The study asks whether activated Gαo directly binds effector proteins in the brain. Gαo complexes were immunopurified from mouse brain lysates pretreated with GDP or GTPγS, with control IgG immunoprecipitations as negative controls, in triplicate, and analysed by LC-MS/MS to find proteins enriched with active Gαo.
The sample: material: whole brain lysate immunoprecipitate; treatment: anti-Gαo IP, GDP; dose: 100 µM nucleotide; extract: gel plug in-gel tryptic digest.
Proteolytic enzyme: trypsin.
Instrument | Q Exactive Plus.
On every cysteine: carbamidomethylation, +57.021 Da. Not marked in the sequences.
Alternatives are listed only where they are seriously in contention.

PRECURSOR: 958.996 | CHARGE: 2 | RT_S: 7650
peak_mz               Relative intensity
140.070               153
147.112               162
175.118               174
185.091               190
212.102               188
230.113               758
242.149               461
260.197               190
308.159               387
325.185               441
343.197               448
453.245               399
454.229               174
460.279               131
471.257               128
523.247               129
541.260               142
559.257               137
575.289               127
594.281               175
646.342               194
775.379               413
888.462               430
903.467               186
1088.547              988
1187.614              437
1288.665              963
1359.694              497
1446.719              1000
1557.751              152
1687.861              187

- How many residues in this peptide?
  18 amino acid residues.

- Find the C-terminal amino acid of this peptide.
  Lysine, symbol K.

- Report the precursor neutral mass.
  With 1.00728 as the proton mass, (m/z − 1.00728) × 2 = 1915.977 Da.

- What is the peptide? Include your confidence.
  QTLQSATVEAIEADEAIK
Assignment confidence: 0.99

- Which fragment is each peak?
  147.112 [y1]; 212.102 [b2-18]; 230.113 [b2]; 242.149 [internal-LQ]; 260.197 [y2]; 325.185 [b3-18]; 343.197 [b3]; 453.245 [b4-18]; 454.229 [b4-17]; 460.279 [y4]; 471.257 [b4]; 541.260 [b5-17]; 646.342 [y6]; 775.379 [y7]; 888.462 [y8]; 1088.547 [y10]; 1187.614 [y11]; 1288.665 [y12]; 1359.694 [y13]; 1446.719 [y14]; 1557.751 [y15-17]; 1687.861 [y16]